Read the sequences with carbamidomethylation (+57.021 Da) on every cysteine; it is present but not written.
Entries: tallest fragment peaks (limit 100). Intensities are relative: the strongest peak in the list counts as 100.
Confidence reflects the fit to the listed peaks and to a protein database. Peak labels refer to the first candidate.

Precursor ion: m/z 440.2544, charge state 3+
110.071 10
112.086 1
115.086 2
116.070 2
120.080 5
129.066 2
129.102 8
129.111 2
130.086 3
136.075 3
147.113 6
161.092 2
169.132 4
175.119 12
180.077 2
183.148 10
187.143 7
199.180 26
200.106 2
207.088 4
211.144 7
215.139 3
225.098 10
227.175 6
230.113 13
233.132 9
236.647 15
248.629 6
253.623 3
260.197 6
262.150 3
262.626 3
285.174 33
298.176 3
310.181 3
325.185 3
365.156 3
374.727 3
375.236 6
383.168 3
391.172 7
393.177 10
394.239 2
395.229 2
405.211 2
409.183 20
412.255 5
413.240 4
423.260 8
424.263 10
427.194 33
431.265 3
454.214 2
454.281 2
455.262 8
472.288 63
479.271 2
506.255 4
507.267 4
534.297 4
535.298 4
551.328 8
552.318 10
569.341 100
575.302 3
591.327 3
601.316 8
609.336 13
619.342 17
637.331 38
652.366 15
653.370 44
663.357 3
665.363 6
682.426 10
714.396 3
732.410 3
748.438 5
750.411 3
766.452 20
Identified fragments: {"immonium H": 110.07, "immonium R-NH3": 112.09, "y1": 175.12, "int PL-CO": 183.15, "int LL-CO": 199.18, "b2-H2O": 207.09, "int PL": 211.14, "b2": 225.10, "int LL": 227.18, "y4++": 236.65, "b5-H2O++": 253.62, "y2": 262.15, "b5++": 262.63, "y5++": 285.17, "int PLS": 298.18, "y3": 375.24, "int PPLS": 395.23, "b4-H2O": 409.18, "int TTPL": 413.24, "b4": 427.19, "y4-H2O": 454.28, "y4-NH3": 455.26, "y4": 472.29, "y5-H2O": 551.33, "y5-NH3": 552.32, "y5": 569.34, "a6": 609.34, "b6": 637.33, "y6": 682.43, "b7-H2O": 732.41, "b7": 750.41}
Proposed peptide: HSTTPLLPPLSR (confidence 99%)
Formula: C59H99N17O17
Calculated mass: 1317.7405 Da
Error: +0.7 ppm
Backbone bonds with an ion: 9 of 11
Source protein: Sin3-associated polypeptide SAP18 (SAP18, S8F3I3)
Protein positions: 353-364
Observed mass: 1317.741 Da

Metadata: This sample is of Toxoplasma gondii ME49 origin. Recorded for this sample: strain: ME49; extract: in-gel tryptic digest. Peptides were generated by digestion with trypsin. The peptides were measured on Orbitrap Eclipse.